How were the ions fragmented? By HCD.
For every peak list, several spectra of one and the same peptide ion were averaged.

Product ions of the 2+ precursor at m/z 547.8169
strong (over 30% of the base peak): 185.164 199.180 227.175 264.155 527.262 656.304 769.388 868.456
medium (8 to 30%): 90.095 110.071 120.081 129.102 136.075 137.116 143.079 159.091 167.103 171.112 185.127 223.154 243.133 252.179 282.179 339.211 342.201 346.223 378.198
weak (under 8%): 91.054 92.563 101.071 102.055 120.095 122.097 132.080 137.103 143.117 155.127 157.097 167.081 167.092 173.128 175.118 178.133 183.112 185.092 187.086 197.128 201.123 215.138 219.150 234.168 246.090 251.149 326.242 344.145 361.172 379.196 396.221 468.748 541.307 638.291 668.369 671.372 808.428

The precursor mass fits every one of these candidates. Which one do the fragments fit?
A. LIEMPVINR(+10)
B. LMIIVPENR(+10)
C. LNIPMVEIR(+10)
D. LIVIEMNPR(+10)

D

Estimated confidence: very high, 99%
Labelled peaks: 102.06 -> imm. E | 185.13 -> y1 | 199.18 -> a2 | 215.14 -> int IE-CO | 227.18 -> b2 | 243.13 -> int IE | 246.09 -> int MN | 282.18 -> y2 | 326.24 -> b3 | 342.20 -> int VIE | 379.20 -> y3-NH3 | 396.22 -> y3 | 527.26 -> y4 | 638.29 -> y5-H2O | 656.30 -> y5 | 769.39 -> y6 | 868.46 -> y7